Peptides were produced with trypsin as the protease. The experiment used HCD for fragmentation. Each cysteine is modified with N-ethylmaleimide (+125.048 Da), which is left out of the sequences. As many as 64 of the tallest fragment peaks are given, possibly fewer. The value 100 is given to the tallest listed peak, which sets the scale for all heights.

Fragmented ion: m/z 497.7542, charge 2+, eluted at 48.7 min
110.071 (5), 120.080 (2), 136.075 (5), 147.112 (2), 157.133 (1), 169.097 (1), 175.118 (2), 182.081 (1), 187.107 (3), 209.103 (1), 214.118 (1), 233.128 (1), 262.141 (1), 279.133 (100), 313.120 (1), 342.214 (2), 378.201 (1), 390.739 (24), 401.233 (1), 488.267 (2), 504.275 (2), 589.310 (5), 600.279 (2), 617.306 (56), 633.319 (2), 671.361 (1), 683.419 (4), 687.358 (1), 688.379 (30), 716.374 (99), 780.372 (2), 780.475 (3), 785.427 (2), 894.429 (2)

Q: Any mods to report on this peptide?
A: No, none.

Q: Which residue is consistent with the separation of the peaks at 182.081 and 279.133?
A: The distance between the peaks is 97.052, which fits the residue mass of proline (P), 97.053.

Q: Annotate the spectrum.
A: [(136.075, "immonium Y"), (182.081, "y1"), (279.133, "y2"), (378.201, "y3"), (401.233, "b3"), (488.267, "b4"), (589.310, "a5"), (600.279, "b5-NH3"), (617.306, "b5"), (688.379, "a6"), (716.374, "b6")]

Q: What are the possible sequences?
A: RLMSEVPY (secure)